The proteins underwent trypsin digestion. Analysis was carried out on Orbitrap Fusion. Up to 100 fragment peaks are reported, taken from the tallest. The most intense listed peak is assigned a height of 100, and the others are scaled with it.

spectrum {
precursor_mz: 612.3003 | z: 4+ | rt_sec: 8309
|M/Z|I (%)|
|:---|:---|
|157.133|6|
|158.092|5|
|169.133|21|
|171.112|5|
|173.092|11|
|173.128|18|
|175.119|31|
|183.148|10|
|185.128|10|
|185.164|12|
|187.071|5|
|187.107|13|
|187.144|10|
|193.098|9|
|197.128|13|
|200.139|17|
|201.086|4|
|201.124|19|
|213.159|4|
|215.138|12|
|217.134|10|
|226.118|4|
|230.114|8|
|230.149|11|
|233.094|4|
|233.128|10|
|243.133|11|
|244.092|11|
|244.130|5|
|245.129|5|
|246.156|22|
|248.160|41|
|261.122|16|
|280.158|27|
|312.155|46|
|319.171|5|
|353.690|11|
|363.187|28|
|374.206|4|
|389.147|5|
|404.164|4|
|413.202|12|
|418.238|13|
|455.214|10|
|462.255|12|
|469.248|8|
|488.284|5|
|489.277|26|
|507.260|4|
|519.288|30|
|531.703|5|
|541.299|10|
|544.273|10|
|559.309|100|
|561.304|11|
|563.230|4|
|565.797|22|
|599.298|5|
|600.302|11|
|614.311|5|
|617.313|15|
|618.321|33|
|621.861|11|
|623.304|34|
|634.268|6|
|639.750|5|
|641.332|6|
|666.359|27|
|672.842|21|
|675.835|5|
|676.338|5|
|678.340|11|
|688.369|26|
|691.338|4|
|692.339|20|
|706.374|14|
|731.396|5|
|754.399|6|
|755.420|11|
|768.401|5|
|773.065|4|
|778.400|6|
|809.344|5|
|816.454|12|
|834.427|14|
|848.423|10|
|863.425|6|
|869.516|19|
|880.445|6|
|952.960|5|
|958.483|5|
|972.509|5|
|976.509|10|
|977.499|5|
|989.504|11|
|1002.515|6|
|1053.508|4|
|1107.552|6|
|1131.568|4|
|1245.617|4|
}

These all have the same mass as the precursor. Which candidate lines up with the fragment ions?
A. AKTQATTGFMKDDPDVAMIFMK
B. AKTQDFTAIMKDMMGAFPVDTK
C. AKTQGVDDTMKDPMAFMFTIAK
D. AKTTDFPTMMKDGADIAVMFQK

AKTQDFTAIMKDMMGAFPVDTK, option B.

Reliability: 0.99
Peak identities: y3-H2O^2 = 173.09, b2 = 200.14, y2-H2O = 230.15, y2 = 248.16, y5^2 = 280.16, int. PVD = 312.16, y6^2 = 353.69, y3 = 363.19, int. PVDT = 413.20, y4 = 462.26, y5-H2O = 541.30, b5 = 544.27, y5 = 559.31, b11^2 = 618.32, b12^2 = 675.84, b12^2 13C = 676.34, y6-H2O = 688.37, b6 = 691.34, y6 = 706.37, y8 = 834.43, b8 = 863.43, b9 = 976.51, b10 = 1107.55